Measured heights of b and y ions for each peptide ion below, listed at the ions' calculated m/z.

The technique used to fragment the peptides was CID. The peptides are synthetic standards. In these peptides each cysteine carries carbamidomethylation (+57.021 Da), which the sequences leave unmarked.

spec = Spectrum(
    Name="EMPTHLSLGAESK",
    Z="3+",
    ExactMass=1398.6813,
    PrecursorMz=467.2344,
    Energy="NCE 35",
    mz=[147.113, 182.097, 217.616, 234.145, 246.127, 261.090, 298.628, 302.669, 346.185, 355.171, 358.143, 363.187, 398.687, 402.727, 434.225, 455.229, 471.256, 491.246, 519.258, 521.780, 570.306, 583.779, 596.250, 604.330, 627.295, 635.827, 691.362, 709.334, 796.366, 804.446, 909.450, 941.505, 1037.508, 1042.553],
    intensity=[3, 1, 19, 59, 198, 50, 4, 95, 33, 2, 3, 66, 9, 59, 71, 1000, 30, 894, 5, 103, 830, 29, 5, 242, 1, 3, 76, 1, 1, 5, 1, 1, 1, 1],
    label=["y1", "y3^2+", "y4^2+", "y2", "y5^2+", "b2", "b5^2+", "y6^2+", "y7^2+", "b6^2+", "b3", "y3", "b7^2+", "y8^2+", "y4", "b8^2+", "y9^2+", "y5", "b10^2+", "y10^2+", "y11^2+", "b11^2+", "b5", "y6", "b12^2+", "y12^2+", "y7", "b6", "b7", "y8", "b8", "y9", "b10", "y10"]
)

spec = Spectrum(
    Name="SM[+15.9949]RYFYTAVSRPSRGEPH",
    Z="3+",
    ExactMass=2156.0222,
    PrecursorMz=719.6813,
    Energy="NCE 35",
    mz=[220.100, 235.075, 253.130, 277.623, 298.151, 341.667, 351.157, 382.172, 390.193, 391.176, 432.689, 439.194, 468.244, 483.213, 511.760, 554.239, 561.294, 568.266, 596.813, 611.782, 647.337, 689.832, 701.308, 738.359, 779.379, 802.402, 859.925, 864.371, 883.934, 888.436, 935.481, 952.957, 965.419, 1001.484, 1022.513, 1035.502, 1036.456, 1121.581, 1135.524, 1192.618, 1222.556, 1293.666],
    intensity=[3, 173, 171, 3, 7, 16, 20, 17, 39, 47, 31, 70, 29, 22, 31, 30, 70, 38, 192, 144, 458, 292, 1000, 33, 277, 235, 145, 48, 539, 130, 60, 394, 42, 204, 6, 304, 228, 8, 70, 9, 32, 3],
    label=["y4^2+", "b2", "y2", "b4^2+", "y5^2+", "y6^2+", "b5^2+", "y3", "y7^2+", "b3", "b6^2+", "y4", "y8^2+", "b7^2+", "y9^2+", "b4", "y10^2+", "b9^2+", "y11^2+", "b10^2+", "y12^2+", "b11^2+", "b5", "b12^2+", "y7", "y14^2+", "b14^2+", "b6", "y15^2+", "b15^2+", "y8", "b16^2+", "b7", "b17^2+", "y9", "y17^2+", "b8", "y10", "b9", "y11", "b10", "y12"]
)

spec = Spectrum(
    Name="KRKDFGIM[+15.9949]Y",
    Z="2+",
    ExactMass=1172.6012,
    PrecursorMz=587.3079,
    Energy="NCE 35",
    mz=[182.081, 285.203, 329.117, 338.200, 413.298, 423.253, 442.201, 496.771, 499.222, 523.260, 528.325, 646.291, 675.394, 732.415, 761.317, 845.499, 889.412, 992.535, 1045.514],
    intensity=[16, 28, 209, 7, 81, 223, 66, 1000, 13, 65, 323, 132, 75, 44, 12, 379, 40, 10, 13],
    label=["y1", "b2", "y2", "b5^2+", "b3", "b7^2+", "y3", "b8^2+", "y4", "y8^2+", "b4", "y5", "b5", "b6", "y6", "b7", "y7", "b8", "y8"]
)

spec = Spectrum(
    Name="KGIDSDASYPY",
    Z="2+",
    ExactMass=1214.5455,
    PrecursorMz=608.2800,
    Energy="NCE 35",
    mz=[182.081, 251.137, 279.134, 299.208, 344.169, 414.235, 442.197, 469.217, 501.267, 517.743, 529.229, 600.266, 616.294, 687.331, 715.293, 774.363, 802.325, 917.352, 937.426, 1034.479, 1087.458],
    intensity=[2, 1, 570, 1, 1, 4, 53, 3, 4, 103, 9, 4, 3, 18, 2, 67, 2, 3, 1000, 1, 1],
    label=["y1", "b5^2+", "y2", "b3", "b7^2+", "b4", "y3", "b9^2+", "b5", "b10^2+", "y4", "y5", "b6", "b7", "y6", "b8", "y7", "y8", "b9", "b10", "y10"]
)

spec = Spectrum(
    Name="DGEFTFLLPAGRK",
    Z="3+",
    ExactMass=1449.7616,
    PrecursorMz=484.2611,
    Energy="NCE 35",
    mz=[147.113, 152.111, 173.056, 180.621, 216.140, 264.666, 302.098, 303.214, 321.208, 360.235, 377.750, 431.272, 449.167, 451.285, 501.808, 528.325, 550.214, 575.343, 639.864, 641.409, 652.835, 668.375, 697.283, 754.493, 810.367, 901.562, 923.451],
    intensity=[1, 1, 29, 1, 1, 35, 80, 10, 24, 3, 36, 21, 37, 146, 343, 34, 6, 1000, 235, 7, 1, 25, 2, 2, 8, 1, 3],
    label=["y1", "y2^2+", "b2", "y3^2+", "y4^2+", "y5^2+", "b3", "y2", "y6^2+", "y3", "y7^2+", "y4", "b4", "y8^2+", "y9^2+", "y5", "b5", "y10^2+", "y11^2+", "y6", "b12^2+", "y12^2+", "b6", "y7", "b7", "y8", "b8"]
)

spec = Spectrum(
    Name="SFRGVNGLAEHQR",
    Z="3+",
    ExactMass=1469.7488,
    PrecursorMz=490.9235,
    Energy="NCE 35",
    mz=[152.092, 175.119, 196.108, 220.622, 224.619, 235.108, 274.153, 285.143, 303.178, 320.662, 331.174, 359.685, 377.204, 391.209, 405.714, 416.227, 440.236, 448.230, 451.746, 462.736, 512.270, 516.267, 540.781, 547.299, 569.279, 584.797, 618.831, 640.316, 648.826, 661.342, 692.366, 718.363, 753.400, 810.422, 831.447, 902.484, 1031.527, 1168.586],
    intensity=[4, 165, 4, 152, 15, 85, 21, 133, 220, 199, 44, 88, 142, 110, 197, 199, 537, 59, 91, 223, 21, 49, 114, 95, 517, 180, 68, 1000, 94, 121, 34, 462, 68, 27, 237, 110, 76, 4],
    label=["y2^2+", "y1", "b3^2+", "y3^2+", "b4^2+", "b2", "b5^2+", "y4^2+", "y2", "y5^2+", "b6^2+", "b7^2+", "y6^2+", "b3", "y7^2+", "b8^2+", "y3", "b4", "b9^2+", "y8^2+", "y9^2+", "b10^2+", "y10^2+", "b5", "y4", "b11^2+", "y11^2+", "y5", "b12^2+", "b6", "y12^2+", "b7", "y6", "y7", "b8", "b9", "b10", "b11"]
)

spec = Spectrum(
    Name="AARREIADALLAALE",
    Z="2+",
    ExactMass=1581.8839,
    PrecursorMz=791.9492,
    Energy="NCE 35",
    mz=[261.145, 299.183, 332.182, 384.727, 403.219, 442.241, 455.284, 477.759, 516.303, 534.301, 584.326, 590.844, 626.362, 629.387, 661.881, 697.410, 700.424, 718.423, 720.912, 756.431, 768.448, 815.451, 883.474, 886.488, 954.512, 999.572, 1067.596, 1128.615, 1180.680, 1251.717, 1284.716, 1322.754, 1435.838, 1440.817],
    intensity=[30, 34, 10, 24, 23, 816, 118, 53, 38, 199, 17, 366, 595, 11, 1000, 30, 120, 560, 48, 25, 72, 3, 840, 5, 30, 6, 33, 1, 14, 12, 34, 18, 2, 1],
    label=["y2", "b3", "y3", "b7^2+", "y4", "b8^2+", "b4", "b9^2+", "y5", "b10^2+", "b5", "b11^2+", "b12^2+", "y6", "b13^2+", "b6", "y7", "b14^2+", "y13^2+", "y14^2+", "b7", "y8", "b8", "y9", "b9", "y10", "b10", "y11", "b11", "b12", "y12", "b13", "b14", "y13"]
)

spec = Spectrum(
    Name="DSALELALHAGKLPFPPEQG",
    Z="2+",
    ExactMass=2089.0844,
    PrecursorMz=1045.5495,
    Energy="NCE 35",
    mz=[333.140, 387.187, 430.193, 511.269, 516.230, 527.246, 535.287, 629.314, 639.336, 660.370, 674.314, 695.878, 700.351, 731.396, 771.367, 782.430, 787.938, 813.435, 830.956, 852.459, 879.483, 884.451, 909.001, 944.004, 944.520, 950.494, 988.036, 1008.033, 1012.546, 1021.531, 1069.568, 1078.553, 1140.605, 1206.648, 1277.664, 1319.732, 1390.748, 1416.785, 1461.785, 1563.853, 1574.869, 1660.906, 1703.911, 1757.958, 1816.996, 1887.001, 1888.033],
    intensity=[2, 13, 52, 11, 51, 1000, 4, 26, 14, 6, 37, 17, 109, 17, 295, 15, 28, 91, 31, 40, 22, 232, 31, 107, 153, 232, 137, 351, 66, 303, 313, 83, 252, 206, 278, 153, 108, 18, 64, 614, 20, 25, 19, 3, 1, 18, 12],
    label=["y3", "b4", "y4", "b10^2+", "b5", "y5", "y10^2+", "b6", "y12^2+", "b13^2+", "y6", "y13^2+", "b7", "y14^2+", "y7", "b15^2+", "y15^2+", "b8", "b16^2+", "y16^2+", "b17^2+", "y8", "y17^2+", "b18^2+", "y18^2+", "b9", "y19^2+", "b19^2+", "y9", "b10", "y10", "b11", "y11", "b12", "y12", "b13", "y13", "b14", "y14", "b15", "y15", "b16", "y16", "b17", "y17", "b18", "y18"]
)

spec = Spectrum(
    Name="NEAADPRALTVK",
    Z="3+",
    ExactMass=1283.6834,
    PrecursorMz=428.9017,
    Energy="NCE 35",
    mz=[147.113, 244.093, 246.181, 266.179, 315.130, 344.229, 377.678, 386.167, 392.756, 413.196, 450.269, 460.313, 485.788, 501.194, 521.306, 531.350, 569.796, 585.828, 598.247, 687.451, 754.348, 784.504],
    intensity=[2, 34, 1, 1, 26, 2, 1, 12, 1000, 2, 8, 1, 22, 269, 77, 1, 2, 8, 1, 2, 1, 1],
    label=["y1", "b2", "y2", "y5^2+", "b3", "y6^2+", "b7^2+", "b4", "y7^2+", "b8^2+", "y8^2+", "y4", "y9^2+", "b5", "y10^2+", "y5", "b11^2+", "y11^2+", "b6", "y6", "b7", "y7"]
)

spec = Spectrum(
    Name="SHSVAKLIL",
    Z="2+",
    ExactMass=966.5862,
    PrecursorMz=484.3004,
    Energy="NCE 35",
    mz=[225.098, 243.686, 245.186, 279.205, 305.669, 312.130, 358.270, 362.211, 372.255, 411.199, 418.753, 440.784, 557.402, 610.331, 656.471, 723.415, 743.503, 836.499],
    intensity=[467, 1, 82, 1, 10, 77, 7, 114, 4, 43, 1000, 66, 76, 87, 150, 127, 501, 89],
    label=["b2", "y4^2+", "y2", "y5^2+", "b6^2+", "b3", "y3", "b7^2+", "y7^2+", "b4", "b8^2+", "y8^2+", "y5", "b6", "y6", "b7", "y7", "b8"]
)

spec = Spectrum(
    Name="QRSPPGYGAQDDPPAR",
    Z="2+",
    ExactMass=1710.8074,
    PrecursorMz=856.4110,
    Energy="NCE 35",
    mz=[343.209, 372.199, 422.209, 435.209, 440.262, 469.252, 521.757, 545.252, 555.289, 566.305, 579.270, 622.289, 623.326, 670.315, 670.815, 685.310, 714.331, 733.837, 769.355, 786.389, 792.382, 798.374, 843.411, 914.448, 1042.506, 1089.496, 1146.517, 1157.533, 1243.570, 1272.560, 1340.623, 1427.655, 1537.703, 1583.756],
    intensity=[9, 15, 60, 11, 1000, 12, 11, 2, 166, 10, 11, 37, 14, 30, 30, 2, 17, 24, 16, 14, 752, 81, 17, 18, 3, 13, 8, 127, 8, 913, 14, 6, 17, 9],
    label=["y3", "b3", "b8^2+", "y8^2+", "y4", "b4", "b10^2+", "y10^2+", "y5", "b5", "b11^2+", "y12^2+", "b6", "y6", "y13^2+", "b13^2+", "y14^2+", "b14^2+", "b15^2+", "b7", "y15^2+", "y7", "b8", "b9", "b10", "y10", "y11", "b11", "y12", "b12", "y13", "y14", "b15", "y15"]
)

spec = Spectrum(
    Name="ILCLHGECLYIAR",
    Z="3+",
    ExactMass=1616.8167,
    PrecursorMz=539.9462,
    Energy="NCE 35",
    mz=[175.119, 180.124, 227.175, 246.156, 261.655, 318.197, 359.240, 387.206, 398.213, 412.210, 491.245, 492.225, 500.290, 522.303, 548.768, 559.774, 616.316, 630.299, 635.388, 637.349, 686.841, 694.370, 696.332, 722.360, 752.874, 795.418, 823.413, 924.461, 981.482, 983.444, 1096.528, 1231.625, 1259.591],
    intensity=[8, 1, 56, 19, 11, 7, 103, 33, 26, 17, 5, 71, 20, 192, 5, 41, 100, 58, 44, 21, 40, 29, 1000, 16, 239, 20, 12, 1, 10, 31, 25, 2, 4],
    label=["y1", "y3^2+", "b2", "y2", "y4^2+", "y5^2+", "y3", "b3", "y6^2+", "b7^2+", "y8^2+", "b8^2+", "b4", "y4", "b9^2+", "y9^2+", "y10^2+", "b10^2+", "y5", "b5", "b11^2+", "b6", "y11^2+", "b12^2+", "y12^2+", "y6", "b7", "y7", "y8", "b8", "b9", "y10", "b10"]
)